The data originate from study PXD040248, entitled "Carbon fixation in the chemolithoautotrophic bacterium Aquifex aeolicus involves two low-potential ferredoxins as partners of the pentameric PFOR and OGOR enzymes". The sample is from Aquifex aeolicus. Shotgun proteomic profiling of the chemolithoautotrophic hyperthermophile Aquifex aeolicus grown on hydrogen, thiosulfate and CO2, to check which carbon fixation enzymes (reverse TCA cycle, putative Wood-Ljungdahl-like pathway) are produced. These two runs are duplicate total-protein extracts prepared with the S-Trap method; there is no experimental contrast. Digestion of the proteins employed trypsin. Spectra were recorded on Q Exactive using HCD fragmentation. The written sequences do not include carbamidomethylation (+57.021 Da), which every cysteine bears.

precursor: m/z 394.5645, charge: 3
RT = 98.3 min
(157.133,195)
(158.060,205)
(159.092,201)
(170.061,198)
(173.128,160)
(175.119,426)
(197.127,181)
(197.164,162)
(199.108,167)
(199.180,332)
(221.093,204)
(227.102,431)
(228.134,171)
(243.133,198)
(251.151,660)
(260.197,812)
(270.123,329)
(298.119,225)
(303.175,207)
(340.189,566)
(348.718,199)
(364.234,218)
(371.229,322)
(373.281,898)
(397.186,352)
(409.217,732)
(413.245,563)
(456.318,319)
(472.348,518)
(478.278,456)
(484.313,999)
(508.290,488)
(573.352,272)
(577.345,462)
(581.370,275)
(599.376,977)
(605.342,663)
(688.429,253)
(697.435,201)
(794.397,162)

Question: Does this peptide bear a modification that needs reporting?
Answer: No.

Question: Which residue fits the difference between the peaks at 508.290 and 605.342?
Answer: The spacing comes out at 97.052. That corresponds to proline (P), residue mass 97.053.

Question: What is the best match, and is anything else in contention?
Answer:
- IHLNVPVFSR (secure, 99%)

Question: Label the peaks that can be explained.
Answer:
175.12 → y1
251.15 → b2
303.18 → y5++
364.23 → b3
409.22 → y3
478.28 → b4
508.29 → y4
577.35 → b5
605.34 → y5